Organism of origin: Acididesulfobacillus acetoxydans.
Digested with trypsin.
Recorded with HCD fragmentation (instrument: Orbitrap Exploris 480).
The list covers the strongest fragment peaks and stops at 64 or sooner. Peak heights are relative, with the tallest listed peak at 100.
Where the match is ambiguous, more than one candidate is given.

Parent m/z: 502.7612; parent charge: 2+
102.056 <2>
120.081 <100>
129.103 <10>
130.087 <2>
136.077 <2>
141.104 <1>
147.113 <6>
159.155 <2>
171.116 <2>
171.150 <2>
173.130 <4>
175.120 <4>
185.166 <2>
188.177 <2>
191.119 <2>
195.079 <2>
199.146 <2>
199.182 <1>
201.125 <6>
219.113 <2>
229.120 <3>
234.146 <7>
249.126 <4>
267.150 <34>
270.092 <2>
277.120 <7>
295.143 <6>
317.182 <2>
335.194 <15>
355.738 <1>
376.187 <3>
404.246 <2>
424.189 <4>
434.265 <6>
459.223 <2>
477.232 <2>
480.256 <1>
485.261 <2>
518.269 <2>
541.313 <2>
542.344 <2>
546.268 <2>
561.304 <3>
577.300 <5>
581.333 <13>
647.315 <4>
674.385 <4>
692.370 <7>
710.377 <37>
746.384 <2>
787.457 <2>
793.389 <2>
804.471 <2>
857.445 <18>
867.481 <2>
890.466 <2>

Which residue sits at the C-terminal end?
K (lysine).

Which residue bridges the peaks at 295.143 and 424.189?
The residue matching the gap of 129.046 is glutamate (E), residue mass 129.043.

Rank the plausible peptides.
* FFEFVTSK, 0.99

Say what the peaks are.
  102.056 Imm-E
  120.081 Imm-F
  129.103 y1-H2O+
  130.087 y1-NH3+
  147.113 y1+
  173.130 internal VT-CO
  201.125 internal VT
  234.146 y2+
  249.126 internal FE-CO
  267.150 a2+
  277.120 internal FE
  295.143 b2+
  317.182 y3-H2O+
  335.194 y3+
  376.187 internal EFV
  424.189 b3+
  434.265 y4+
  581.333 y5+
  692.370 y6-H2O+
  710.377 y6+
  857.445 y7+

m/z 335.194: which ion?
m/z 335.194 is assigned as y3+, that is, the last 3 residues (TSK), charge 1+.

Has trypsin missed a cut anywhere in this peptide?
It has none.

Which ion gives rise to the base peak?
Peak m/z 120.081 -> Imm-F: the immonium ion of phenylalanine.

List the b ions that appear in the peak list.
b2 and b3.